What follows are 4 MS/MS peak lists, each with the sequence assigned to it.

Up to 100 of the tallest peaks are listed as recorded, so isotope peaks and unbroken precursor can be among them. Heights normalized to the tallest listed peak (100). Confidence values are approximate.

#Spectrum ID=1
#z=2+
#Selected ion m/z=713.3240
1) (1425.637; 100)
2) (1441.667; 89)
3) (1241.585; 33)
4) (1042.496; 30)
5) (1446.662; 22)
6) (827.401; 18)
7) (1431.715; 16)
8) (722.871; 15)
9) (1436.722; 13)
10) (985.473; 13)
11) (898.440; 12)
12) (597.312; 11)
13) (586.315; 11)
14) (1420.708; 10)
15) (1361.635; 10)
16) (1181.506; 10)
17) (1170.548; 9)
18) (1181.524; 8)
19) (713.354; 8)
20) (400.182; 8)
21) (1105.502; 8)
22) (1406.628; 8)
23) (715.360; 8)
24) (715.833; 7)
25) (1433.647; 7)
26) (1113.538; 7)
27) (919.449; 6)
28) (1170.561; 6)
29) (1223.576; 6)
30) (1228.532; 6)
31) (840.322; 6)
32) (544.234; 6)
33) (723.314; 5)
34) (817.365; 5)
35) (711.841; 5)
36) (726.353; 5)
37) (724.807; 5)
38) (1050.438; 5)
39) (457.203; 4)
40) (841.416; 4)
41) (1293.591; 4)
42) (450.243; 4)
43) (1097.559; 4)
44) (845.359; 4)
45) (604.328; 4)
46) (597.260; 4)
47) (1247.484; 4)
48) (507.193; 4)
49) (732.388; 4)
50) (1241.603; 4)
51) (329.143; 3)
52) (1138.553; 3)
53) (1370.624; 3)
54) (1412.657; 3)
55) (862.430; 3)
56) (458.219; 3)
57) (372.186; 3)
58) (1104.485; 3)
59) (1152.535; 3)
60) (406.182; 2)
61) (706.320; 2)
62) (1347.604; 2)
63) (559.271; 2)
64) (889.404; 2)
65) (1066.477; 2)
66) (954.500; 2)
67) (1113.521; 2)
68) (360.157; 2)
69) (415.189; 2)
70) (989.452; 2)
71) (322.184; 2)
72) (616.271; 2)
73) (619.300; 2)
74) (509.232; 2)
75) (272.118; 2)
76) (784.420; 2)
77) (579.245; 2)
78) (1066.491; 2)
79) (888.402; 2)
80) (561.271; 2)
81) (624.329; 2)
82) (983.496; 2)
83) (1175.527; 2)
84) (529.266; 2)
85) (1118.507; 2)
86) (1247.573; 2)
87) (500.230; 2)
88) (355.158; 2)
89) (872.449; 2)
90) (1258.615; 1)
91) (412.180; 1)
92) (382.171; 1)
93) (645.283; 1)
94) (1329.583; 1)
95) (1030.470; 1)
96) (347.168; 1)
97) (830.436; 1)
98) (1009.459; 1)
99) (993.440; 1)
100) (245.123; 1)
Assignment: MIDM[Oxidation]GFEPDVQK
Assignment confidence: highly likely
Close rivals: none in contention
Molecular formula: C61H96N14O21S2
Protein: Probable ATP-dependent RNA helicase DDX23 (Ddx23, D3Z0M9)
Taxon: Mus musculus
Stretches of unproven order: M1-I2, P8-K12
Labelled peaks: 586.32 -> y5; 715.36 -> y6; 862.43 -> y7; 919.45 -> y8; 1066.49 -> y9; 1181.51 -> y10; 360.16 -> b3; 507.19 -> b4; 840.32 -> b7; 1425.64 -> parent

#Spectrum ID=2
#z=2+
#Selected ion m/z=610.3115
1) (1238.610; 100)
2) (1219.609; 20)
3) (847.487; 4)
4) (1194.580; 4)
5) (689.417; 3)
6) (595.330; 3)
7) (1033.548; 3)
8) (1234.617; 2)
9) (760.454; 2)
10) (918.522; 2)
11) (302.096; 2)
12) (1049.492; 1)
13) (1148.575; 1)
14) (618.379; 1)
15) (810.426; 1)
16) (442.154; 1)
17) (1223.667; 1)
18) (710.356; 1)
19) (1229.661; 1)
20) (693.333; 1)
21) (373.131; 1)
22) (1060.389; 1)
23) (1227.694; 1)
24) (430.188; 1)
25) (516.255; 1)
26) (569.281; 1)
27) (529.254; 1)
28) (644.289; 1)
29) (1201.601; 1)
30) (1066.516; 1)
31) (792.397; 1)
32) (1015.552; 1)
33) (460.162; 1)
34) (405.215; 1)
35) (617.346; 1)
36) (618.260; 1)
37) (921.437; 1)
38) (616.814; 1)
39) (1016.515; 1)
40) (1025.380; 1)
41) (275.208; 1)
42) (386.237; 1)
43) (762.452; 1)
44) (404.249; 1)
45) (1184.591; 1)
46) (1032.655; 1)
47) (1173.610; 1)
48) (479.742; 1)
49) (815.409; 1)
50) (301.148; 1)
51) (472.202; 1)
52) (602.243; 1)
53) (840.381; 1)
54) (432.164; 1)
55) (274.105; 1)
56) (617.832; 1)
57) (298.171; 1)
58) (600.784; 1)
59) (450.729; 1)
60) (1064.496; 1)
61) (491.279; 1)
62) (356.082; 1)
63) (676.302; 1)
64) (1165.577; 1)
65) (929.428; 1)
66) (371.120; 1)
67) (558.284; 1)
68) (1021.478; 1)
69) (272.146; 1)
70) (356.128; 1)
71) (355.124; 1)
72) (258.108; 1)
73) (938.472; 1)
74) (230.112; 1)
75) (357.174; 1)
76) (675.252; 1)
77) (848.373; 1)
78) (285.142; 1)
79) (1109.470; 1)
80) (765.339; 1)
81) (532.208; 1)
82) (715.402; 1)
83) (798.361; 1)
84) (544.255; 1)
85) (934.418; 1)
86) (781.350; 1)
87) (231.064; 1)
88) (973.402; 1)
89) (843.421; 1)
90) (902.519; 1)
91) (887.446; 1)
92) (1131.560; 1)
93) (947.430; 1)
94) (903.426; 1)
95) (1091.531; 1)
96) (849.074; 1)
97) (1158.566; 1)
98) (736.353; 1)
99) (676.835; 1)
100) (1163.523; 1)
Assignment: ADDASAATIEKK
Assignment confidence: highly likely
Close rivals: none in contention
Molecular formula: C50H86N14O21
Protein: WW domain-binding protein 11 (Wbp11, Q923D5)
Taxon: Mus musculus
Stretches of unproven order: T8-I9
Labelled peaks: 275.21 -> y2; 404.25 -> y3; 618.38 -> y5; 689.42 -> y6; 760.45 -> y7; 847.49 -> y8; 918.52 -> y9; 1033.55 -> y10; 1148.58 -> y11; 302.10 -> b3; 373.13 -> b4; 460.16 -> b5; 602.24 -> b7; 386.24 -> y3-H2O; 1016.52 -> y10-NH3; 355.12 -> b4-H2O; 442.15 -> b5-H2O; 798.36 -> b9-H2O; 274.11 -> a3; 1219.61 -> parent

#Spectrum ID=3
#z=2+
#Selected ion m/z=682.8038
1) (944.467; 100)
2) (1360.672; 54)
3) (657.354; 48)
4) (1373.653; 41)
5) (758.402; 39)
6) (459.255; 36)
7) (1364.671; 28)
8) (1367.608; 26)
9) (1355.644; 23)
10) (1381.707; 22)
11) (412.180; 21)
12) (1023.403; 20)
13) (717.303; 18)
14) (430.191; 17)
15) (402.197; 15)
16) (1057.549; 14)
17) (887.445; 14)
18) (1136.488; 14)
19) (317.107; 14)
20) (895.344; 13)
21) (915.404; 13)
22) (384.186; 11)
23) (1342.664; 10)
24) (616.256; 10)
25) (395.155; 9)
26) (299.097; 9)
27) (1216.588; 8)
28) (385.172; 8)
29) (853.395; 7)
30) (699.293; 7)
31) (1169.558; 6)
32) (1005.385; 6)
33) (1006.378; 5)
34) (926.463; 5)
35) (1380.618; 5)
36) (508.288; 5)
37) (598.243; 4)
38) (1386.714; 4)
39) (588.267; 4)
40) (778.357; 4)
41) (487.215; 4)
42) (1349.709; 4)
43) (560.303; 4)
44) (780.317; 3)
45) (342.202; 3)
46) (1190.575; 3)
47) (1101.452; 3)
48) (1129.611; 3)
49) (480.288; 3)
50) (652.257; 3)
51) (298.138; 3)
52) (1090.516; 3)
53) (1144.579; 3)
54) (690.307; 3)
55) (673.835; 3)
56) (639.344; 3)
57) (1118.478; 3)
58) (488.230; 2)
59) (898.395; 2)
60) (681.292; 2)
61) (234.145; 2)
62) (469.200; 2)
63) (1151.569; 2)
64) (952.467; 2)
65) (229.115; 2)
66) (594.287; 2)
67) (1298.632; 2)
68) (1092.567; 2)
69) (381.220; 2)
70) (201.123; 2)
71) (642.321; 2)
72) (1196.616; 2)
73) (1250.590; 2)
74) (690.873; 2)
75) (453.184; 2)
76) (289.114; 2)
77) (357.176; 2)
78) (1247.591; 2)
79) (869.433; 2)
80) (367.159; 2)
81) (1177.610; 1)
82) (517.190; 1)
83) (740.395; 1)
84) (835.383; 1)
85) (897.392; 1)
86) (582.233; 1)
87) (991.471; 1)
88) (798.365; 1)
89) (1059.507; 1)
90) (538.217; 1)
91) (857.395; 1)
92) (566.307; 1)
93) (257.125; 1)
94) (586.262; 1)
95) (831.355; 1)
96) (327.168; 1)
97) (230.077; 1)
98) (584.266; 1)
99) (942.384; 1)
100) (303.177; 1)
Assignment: DLIQDQNM[Oxidation]DEK
Assignment confidence: highly likely
Close rivals: none in contention
Molecular formula: C54H89N15O24S
Protein: Pinin (Pnn, O35691)
Taxon: Mus musculus
Stretches of unproven order: D1-L2, M8-K11
Labelled peaks: 538.22 -> y4; 652.26 -> y5; 780.32 -> y6; 895.34 -> y7; 1023.40 -> y8; 1136.49 -> y9; 229.12 -> b2; 342.20 -> b3; 1005.39 -> y8-H2O; 1118.48 -> y9-H2O; 201.12 -> a2

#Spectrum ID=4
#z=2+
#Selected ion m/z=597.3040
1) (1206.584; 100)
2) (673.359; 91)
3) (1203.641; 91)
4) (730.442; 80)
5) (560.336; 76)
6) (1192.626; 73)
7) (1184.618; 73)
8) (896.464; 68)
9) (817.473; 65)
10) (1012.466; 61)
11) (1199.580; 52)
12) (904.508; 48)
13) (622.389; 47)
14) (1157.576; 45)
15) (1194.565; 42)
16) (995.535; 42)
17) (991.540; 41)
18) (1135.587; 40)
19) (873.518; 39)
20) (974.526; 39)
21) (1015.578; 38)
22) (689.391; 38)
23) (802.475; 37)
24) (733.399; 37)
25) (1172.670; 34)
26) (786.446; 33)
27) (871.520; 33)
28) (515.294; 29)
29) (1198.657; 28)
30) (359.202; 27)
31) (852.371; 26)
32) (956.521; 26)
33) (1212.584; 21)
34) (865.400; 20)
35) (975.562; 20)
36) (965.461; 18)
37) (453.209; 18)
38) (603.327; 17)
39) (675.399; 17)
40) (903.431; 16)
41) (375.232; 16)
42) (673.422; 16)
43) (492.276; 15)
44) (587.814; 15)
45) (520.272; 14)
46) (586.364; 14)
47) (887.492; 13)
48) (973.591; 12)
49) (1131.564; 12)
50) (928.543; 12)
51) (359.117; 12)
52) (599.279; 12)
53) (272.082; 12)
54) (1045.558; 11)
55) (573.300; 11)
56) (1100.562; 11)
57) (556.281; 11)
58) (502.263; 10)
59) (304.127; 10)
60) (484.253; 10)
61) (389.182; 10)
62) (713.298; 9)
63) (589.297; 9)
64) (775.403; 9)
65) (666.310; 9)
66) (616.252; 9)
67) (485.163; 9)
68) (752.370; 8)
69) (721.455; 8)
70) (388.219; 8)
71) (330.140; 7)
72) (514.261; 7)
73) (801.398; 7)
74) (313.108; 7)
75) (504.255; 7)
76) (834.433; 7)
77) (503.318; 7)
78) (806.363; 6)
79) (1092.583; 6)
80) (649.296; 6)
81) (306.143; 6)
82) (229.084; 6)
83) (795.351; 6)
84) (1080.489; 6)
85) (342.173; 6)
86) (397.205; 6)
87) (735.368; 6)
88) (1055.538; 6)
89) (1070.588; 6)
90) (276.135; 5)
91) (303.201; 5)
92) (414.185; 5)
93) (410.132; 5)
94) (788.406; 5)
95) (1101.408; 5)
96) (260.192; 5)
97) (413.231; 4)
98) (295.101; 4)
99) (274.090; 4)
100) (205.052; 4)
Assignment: DSSSSGLGSIGVK
Assignment confidence: almost certain
Close rivals: none in contention
Molecular formula: C48H84N14O21
Protein: Splicing factor, arginine/serine-rich 19 (Scaf1, Q5U4C3)
Taxon: Mus musculus
Stretches of unproven order: D1-S2, S9-I10, G11-K13
Labelled peaks: 303.20 -> y3; 503.32 -> y5; 560.34 -> y6; 673.42 -> y7; 730.44 -> y8; 817.47 -> y9; 904.51 -> y10; 991.54 -> y11; 359.12 -> b4-H2O; 616.25 -> b7-H2O

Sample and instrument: Organism of origin: Mus musculus. The digest was prepared with trypsin. For these measurements the instrument was timsTOF Pro 2. The peak lists were processed by MaxQuant, which moves fragments of known charge to their 1+ m/z.